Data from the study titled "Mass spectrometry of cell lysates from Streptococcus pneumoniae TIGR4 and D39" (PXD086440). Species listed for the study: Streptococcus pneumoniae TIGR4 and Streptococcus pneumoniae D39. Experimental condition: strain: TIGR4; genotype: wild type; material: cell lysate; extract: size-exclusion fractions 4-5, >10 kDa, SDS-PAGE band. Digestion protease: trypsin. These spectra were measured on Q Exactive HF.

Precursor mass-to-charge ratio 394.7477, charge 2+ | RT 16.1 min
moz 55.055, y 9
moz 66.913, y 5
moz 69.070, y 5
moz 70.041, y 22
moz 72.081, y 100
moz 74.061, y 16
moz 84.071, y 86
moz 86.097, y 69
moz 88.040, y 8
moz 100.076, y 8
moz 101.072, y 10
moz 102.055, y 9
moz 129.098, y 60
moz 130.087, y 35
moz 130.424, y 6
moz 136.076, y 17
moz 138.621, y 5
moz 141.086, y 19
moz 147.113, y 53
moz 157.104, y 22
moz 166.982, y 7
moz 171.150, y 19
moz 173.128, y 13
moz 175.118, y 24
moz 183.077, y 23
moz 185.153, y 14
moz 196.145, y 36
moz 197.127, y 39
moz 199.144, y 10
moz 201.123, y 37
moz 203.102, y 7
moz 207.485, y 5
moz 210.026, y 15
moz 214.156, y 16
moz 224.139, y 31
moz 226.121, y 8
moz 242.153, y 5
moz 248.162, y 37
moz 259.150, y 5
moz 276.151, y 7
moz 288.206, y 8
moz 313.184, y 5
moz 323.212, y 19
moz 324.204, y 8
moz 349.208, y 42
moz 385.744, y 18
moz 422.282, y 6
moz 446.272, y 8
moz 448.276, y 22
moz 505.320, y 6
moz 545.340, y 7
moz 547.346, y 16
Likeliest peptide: QLVVTTK (prob. 98%)
Mods: none
From protein: Cell wall surface anchor family protein (SP_0463, A0A0H2UNM7)
Residues: 491-497
Precursor neutral mass: 787.481 Da
Order not shown by the fragments: Q1-L2
Explained peaks: 72.081 imm. V; 74.061 imm. T; 86.097 imm. L/I; 101.072 a1+; 130.087 y1-NH3+; 147.113 y1+; 171.150 VV-CO internal; 173.128 VT-CO internal; 199.144 VV internal; 201.123 VT internal; 203.102 TT internal; 214.156 a2+; 224.139 b2-H2O+; 242.153 b2+; 248.162 y2+; 323.212 b3-H2O+; 349.208 y3+; 385.744 precursor-H2O++; 422.282 b4-H2O+; 448.276 y4+; 547.346 y5+